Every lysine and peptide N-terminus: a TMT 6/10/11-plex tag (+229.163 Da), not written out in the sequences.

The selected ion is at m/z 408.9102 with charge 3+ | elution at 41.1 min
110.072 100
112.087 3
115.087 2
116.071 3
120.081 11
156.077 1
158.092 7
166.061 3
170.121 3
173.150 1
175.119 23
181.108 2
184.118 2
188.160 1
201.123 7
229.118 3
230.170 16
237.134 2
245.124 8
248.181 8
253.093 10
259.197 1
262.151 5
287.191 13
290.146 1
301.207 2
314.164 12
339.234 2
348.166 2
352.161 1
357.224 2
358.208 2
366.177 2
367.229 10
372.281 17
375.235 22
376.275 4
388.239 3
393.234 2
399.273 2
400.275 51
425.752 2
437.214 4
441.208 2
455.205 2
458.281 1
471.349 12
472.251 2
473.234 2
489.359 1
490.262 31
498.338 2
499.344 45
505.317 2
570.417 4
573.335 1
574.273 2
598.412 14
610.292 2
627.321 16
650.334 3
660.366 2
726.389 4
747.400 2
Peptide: GLVVHDLSR - 99%
Elemental formula: C51[13C]4H94N15[15N]O15; Precursor error: -8.3 ppm; Bond coverage: 8 of 8; Protein: Obscurin (OBSCN, A0A9L0SKN7); Position in protein: 2939-2947; Species: Equus caballus; Measured neutral mass: 1223.709 Da
Ions assigned:
110.07,immonium H
112.09,immonium R-NH3
158.09,y1-NH3
175.12,y1
201.12,LS internal
229.12,DL internal
230.17,intact tag
237.13,VH internal
245.12,y2-NH3
253.09,HD internal
259.20,a1
262.15,y2
287.19,b1
314.16,y5(2+)
352.16,VHD internal
357.22,y3-H2O
358.21,y3-NH3
366.18,HDL internal
372.28,a2
375.24,y3
400.28,b2
425.75,b6(2+)
471.35,a3
472.25,y4-H2O
473.23,y4-NH3
490.26,y4
499.34,b3
570.42,a4
598.41,b4
610.29,y5-NH3
627.32,y5
726.39,y6

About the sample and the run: The sample originates from Equus caballus. Protease for the digest: trypsin. The mass spectrometer used for acquisition was Q Exactive HF.